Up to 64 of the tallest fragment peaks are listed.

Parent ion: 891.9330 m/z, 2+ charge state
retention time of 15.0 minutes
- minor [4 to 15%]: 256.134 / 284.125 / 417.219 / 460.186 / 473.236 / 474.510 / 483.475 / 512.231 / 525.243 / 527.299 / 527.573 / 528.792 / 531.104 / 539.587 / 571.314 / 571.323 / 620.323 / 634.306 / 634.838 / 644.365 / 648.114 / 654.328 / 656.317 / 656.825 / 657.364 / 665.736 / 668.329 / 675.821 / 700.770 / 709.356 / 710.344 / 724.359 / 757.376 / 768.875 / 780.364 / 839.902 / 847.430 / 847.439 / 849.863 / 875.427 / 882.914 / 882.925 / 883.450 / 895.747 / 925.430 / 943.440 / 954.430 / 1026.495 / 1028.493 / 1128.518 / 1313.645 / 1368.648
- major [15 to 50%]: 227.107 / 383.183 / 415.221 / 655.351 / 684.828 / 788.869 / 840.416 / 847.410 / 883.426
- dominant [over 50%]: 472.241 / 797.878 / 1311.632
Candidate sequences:
1. EARVAQGQGEGEVGPEVA, 0.99
Elemental formula: C73H119N23O29; Calculated mass: 1781.8544 Da; Mass error: -1.7 ppm; Intensity explained: 57%; Bond coverage: 9 of 17; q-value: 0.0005; Stretches of unproven order: E1-A5, G7-Q8, G9-E10, G11-E12, P15-E16
Explained peaks:
472.241: y5
1311.632: b13
797.878: b16 2+
847.410: b17 2+
655.351: b6
415.221: y4
883.426: prec-NH3 2+
684.828: b14 2+
788.869: b16-H2O 2+
1368.648: b14
571.314: y6
1026.495: b10
882.925: prec-H2O 2+
1128.518: y12
656.825: b13 2+ isotope
925.430: y10-H2O
943.440: y10
757.376: y8
675.821: b14-H2O 2+
527.299: b5
284.125: int(GPE)
724.359: b15-H2O 2+
656.317: b13 2+

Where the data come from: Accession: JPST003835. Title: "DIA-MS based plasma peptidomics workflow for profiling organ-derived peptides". Organism of origin: Mus musculus. Experimental condition: material: liver; extract: endogenous peptide extract. The workflow contained no protease digestion step. Analysis was carried out on timsTOF HT.